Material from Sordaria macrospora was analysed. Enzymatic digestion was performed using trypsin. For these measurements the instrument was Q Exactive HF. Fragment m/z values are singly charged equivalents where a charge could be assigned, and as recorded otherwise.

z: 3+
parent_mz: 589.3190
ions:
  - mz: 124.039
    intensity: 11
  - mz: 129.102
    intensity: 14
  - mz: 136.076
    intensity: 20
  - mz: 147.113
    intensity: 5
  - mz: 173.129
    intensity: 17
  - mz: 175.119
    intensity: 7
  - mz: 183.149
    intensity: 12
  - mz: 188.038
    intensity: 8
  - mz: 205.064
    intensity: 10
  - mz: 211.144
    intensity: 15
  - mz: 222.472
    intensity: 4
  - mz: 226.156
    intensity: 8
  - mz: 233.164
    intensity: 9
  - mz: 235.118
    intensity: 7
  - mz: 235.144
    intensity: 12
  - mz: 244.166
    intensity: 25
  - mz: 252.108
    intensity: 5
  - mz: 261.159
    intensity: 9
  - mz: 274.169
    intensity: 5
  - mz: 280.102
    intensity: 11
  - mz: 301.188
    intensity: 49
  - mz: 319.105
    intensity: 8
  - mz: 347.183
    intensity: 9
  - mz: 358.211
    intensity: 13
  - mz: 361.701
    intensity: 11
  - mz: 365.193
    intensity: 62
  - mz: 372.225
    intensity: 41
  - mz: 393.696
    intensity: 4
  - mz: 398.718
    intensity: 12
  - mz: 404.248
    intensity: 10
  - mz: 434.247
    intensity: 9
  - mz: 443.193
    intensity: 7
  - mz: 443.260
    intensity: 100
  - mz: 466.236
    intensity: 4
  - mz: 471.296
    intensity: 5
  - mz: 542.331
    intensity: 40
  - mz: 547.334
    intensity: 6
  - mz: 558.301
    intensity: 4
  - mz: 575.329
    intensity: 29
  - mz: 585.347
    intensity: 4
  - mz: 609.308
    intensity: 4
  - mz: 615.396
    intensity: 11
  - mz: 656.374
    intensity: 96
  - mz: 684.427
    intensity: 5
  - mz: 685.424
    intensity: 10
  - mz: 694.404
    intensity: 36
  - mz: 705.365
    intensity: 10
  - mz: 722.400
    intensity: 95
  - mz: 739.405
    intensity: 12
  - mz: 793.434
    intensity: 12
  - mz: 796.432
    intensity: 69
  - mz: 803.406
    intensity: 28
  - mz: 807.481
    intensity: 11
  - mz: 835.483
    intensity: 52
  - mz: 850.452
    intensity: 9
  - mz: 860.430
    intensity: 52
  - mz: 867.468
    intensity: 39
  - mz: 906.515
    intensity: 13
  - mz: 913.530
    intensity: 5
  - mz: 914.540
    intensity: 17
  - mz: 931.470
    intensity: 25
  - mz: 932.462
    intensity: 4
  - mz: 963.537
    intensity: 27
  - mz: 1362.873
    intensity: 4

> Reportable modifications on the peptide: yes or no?
Yes, the following: oxidation on M10.

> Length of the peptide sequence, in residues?
Its length is 17 residues.

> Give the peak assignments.
147.11 = y1 | 244.17 = y2 | 301.19 = y3 | 372.23 = y4 | 443.26 = y5 | 542.33 = y6 | 656.37 = y7 | 803.41 = y8 | 860.43 = y9 | 931.47 = y10 | 466.24 = y10^2 | 365.19 = b3 | 575.33 = b5 | 722.40 = b6 | 361.70 = b6^2 | 835.48 = b7 | 906.52 = b8 | 963.54 = b9 | 129.10 = y1-18 | 226.16 = y2-18 | 739.41 = y8-64 | 393.70 = y8-17^2 | 796.43 = y9-64 | 867.47 = y10-64 | 347.18 = b3-18 | 558.30 = b5-17 | 705.37 = b6-17 | 547.33 = a5 | 694.40 = a6 | 183.15 = internal PI-28 | 205.06 = internal GM[Oxidation] | 211.14 = internal PI | 233.16 = internal IF-28 | 235.12 = internal HP | 252.11 = internal NH | 261.16 = internal IF | 319.11 = internal GM[Oxidation]N | 358.21 = internal PIF | 471.30 = internal PIFL

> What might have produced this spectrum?
INHPIFLAGM[Oxidation]NVAAGPK
Probability correct: 99%

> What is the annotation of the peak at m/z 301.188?
The peak at m/z 301.188 belongs to y3, i.e. the last 3 residues (GPK), charge 1+.

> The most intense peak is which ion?
m/z 443.260, ion y5, the last 5 residues (AAGPK), charge 1+.

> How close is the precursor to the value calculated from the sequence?
Using the theoretical m/z of 589.3188, one obtains an error of +0.4 ppm.

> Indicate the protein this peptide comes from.
Nitronate monooxygenase domain-containing protein (SMACR_01661, A0A8S9A171), residues 17 to 33.